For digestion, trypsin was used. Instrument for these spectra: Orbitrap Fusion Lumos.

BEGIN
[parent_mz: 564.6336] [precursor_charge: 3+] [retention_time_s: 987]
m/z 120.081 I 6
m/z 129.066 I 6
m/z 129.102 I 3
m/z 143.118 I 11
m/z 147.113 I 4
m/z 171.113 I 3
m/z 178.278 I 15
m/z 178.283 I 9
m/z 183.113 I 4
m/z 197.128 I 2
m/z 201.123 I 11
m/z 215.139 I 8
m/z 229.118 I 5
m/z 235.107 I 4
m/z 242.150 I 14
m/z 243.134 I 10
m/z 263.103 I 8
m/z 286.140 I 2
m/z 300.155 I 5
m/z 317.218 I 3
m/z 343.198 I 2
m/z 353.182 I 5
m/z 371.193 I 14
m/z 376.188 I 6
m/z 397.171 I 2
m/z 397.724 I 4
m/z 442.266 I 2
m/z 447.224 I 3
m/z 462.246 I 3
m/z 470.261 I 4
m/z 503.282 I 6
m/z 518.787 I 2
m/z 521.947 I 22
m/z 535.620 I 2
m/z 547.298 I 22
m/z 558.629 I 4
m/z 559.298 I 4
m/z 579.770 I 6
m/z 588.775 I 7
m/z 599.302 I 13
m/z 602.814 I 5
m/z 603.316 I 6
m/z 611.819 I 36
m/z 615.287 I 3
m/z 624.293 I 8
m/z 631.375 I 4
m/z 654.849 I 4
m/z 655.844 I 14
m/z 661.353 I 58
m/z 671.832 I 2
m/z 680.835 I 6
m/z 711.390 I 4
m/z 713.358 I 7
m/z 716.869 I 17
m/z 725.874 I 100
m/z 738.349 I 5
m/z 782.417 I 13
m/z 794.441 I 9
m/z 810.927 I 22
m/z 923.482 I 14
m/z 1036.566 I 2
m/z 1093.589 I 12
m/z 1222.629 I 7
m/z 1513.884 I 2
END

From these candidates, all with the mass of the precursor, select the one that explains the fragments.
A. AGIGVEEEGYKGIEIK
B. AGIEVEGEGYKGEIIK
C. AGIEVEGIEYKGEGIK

C, which is AGIEVEGIEYKGEGIK. b and y ion matches: 8 for A, 16 for B and 23 for C.

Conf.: confident, 99%
What each peak is: 147.113: y1; 317.218: y3; 503.282: y5; 631.375: y6; 794.441: y7; 397.724: y7^2; 923.482: y8; 462.246: y8^2; 1036.566: y9; 518.787: y9^2; 1093.589: y10; 547.298: y10^2; 1222.629: y11; 611.819: y11^2; 661.353: y12^2; 725.874: y13^2; 782.417: y14^2; 521.947: y14^3; 810.927: y15^2; 129.066: b2; 242.150: b3; 371.193: b4; 470.261: b5; 599.302: b6; 129.102: y1-H2O; 602.814: y11-H2O^2; 716.869: y13-H2O^2; 353.182: b4-H2O; 343.198: a4; 442.266: a5; 558.629: precursor-H2O^3; 143.118: internal GI-CO; 171.113: internal GI; 201.123: internal EV-CO; 215.139: internal IE-CO; 229.118: internal EV; 243.134: internal IE; 286.140: internal VEG; 300.155: internal GIE; 603.316: y11-H2O^2 isotope